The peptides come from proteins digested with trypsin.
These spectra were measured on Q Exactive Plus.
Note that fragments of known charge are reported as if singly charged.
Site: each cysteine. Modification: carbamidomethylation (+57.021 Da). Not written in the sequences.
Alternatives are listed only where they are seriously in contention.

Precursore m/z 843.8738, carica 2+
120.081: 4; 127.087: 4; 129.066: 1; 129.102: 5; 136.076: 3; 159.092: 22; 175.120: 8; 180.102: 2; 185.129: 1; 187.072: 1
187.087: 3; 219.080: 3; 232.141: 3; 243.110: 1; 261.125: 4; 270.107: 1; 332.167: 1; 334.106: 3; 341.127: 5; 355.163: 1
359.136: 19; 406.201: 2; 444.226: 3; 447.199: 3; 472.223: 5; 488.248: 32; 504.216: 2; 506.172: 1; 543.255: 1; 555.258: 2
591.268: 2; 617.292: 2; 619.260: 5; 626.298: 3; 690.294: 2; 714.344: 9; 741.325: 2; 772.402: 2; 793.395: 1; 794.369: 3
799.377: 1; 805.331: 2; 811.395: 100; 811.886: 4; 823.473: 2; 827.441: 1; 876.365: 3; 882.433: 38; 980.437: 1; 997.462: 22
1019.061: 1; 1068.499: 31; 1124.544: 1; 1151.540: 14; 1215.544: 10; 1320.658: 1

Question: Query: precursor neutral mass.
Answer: Mass (neutral) 1685.733 Da, computed as (m/z − 1.00728) × 2.

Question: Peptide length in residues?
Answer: Residues: 15.

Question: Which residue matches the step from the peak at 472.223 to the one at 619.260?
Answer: The two peaks differ by 147.037; this matches methionine (M) with oxidation, residue mass 147.035.

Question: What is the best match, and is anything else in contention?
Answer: {"GDWLM(+15.99)ADAPPEPSER": "99%"}

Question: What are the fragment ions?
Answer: y7 at 811.395, y8 at 882.433, y4 at 488.248, y10 at 1068.499, y9 at 997.462, Imm-W at 159.092, b3 at 359.136, y11-CH4SO at 1151.540, y11 at 1215.544, y6 at 714.344, y1 at 175.120, b3-H2O at 341.127, b4 at 472.223, b5 at 619.260, int. LM(+15.99) at 261.125, b6-CH4SO at 626.298, int. M(+15.99)A at 219.080, b8 at 876.365, y7-NH3 at 794.369, a4 at 444.226, int. M(+15.99)AD at 334.106, y7++ at 406.201, b5-CH4SO at 555.258, b6 at 690.294, y5 at 617.292, b7 at 805.331, b7-CH4SO at 741.325, int. AD at 187.072, y7-H2O at 793.395, int. LM(+15.99)A at 332.167, y9-NH3 at 980.437, int. ADAP at 355.163

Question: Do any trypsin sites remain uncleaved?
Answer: It has none.

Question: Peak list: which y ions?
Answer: y1, y4, y5, y6, y7, y8, y9, y10 and y11.

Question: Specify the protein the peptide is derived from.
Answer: Selenocysteine-specific elongation factor (selB, A0A7H8UBV5), residues 253 to 267.

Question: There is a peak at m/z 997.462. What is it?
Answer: That peak, m/z 997.462, is y9: the last 9 residues (DAPPEPSER), charge 1+.